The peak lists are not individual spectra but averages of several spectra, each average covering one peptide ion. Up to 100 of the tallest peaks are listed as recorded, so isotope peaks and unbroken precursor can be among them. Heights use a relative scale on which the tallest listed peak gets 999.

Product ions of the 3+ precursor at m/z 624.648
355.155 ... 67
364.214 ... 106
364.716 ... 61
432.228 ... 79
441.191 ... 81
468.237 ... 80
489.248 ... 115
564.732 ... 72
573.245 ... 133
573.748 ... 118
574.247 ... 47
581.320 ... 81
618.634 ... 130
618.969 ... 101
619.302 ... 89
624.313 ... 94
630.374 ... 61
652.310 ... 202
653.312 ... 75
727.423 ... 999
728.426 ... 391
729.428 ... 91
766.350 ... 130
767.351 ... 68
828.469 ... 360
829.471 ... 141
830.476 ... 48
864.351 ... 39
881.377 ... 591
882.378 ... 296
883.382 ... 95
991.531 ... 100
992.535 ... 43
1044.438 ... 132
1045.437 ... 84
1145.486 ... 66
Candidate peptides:
- RFQGYNDYTPEQLIK (very strong)
Mods: none | Bonds covered: 8 of 14 | Residues whose order the peaks leave open: R1-Q3, E11-K15
Explained peaks: y5 630.374, y6 +P 727.423, y6^2 364.214, y7 +T 828.469, y8 +Y 991.531, b3 +RFQ 432.228, b4 +G 489.248, b5 +Y 652.310, b6 +N 766.350, b7 +D 881.377, b7^2 441.191, b8 +Y 1044.438, b9 +T 1145.486, b9^2 573.245, b7-NH3 864.351, b9-NH3^2 564.732, a5 624.313, precursor-H2O^3 618.634, int. PEQ 355.155, int. PEQL 468.237, int. PEQLI 581.320, y6^2 13C 364.716, b9^2 13C 573.748, b9^2 13C2 574.247, precursor-H2O^3 13C 618.969, precursor-H2O^3 13C2 619.302, b5 13C 653.312, y6 13C 728.426, y6 13C2 729.428, b6 13C 767.351, y7 13C 829.471, y7 13C2 830.476, b7 13C 882.378, b7 13C2 883.382, y8 13C 992.535, b8 13C 1045.437

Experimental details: The sample analysed here came from Zea mays. Fragmentation was done with CID.